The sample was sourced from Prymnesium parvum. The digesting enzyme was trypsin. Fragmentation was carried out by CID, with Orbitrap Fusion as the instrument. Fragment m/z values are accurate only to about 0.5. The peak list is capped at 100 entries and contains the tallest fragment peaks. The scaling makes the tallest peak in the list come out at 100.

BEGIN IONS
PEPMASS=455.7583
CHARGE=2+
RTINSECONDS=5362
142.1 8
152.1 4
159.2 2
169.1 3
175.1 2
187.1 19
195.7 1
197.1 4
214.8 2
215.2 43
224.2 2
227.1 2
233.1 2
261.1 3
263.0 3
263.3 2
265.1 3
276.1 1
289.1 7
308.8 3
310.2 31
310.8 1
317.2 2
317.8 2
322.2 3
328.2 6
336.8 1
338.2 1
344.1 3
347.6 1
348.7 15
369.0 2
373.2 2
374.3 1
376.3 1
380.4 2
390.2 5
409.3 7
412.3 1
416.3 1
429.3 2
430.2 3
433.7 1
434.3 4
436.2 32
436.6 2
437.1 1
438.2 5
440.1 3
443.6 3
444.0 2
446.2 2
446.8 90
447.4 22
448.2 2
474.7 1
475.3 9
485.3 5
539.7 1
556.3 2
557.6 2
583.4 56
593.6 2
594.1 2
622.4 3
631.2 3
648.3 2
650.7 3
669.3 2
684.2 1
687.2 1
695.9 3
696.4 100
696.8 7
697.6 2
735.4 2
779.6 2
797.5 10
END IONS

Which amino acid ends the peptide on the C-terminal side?
Arginine, symbol R.

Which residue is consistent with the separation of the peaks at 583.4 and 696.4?
They sit 113.0 apart, and that matches leucine or isoleucine (L/I) (residue mass 113.1).

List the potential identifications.
1. LTLFFNR, probability 0.99

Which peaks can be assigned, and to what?
187.1 a2, 197.1 b2-H2O, 215.2 b2, 289.1 y2, 310.2 b3-H2O, 328.2 b3, 348.7 y5++, 436.2 y3, 446.8 precursor-H2O++, 475.3 b4, 583.4 y4, 622.4 b5, 696.4 y5, 797.5 y6

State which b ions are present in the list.
b2, b3, b4 and b5.

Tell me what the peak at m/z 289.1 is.
Identity of m/z 289.1: y2 - the last 2 residues (NR), charge 1+.

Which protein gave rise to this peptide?
Nitrate/nitrite transporter (AB1Y20_018069, A0AB34JQH5), residues 322 to 328.

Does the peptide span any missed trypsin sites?
None were missed.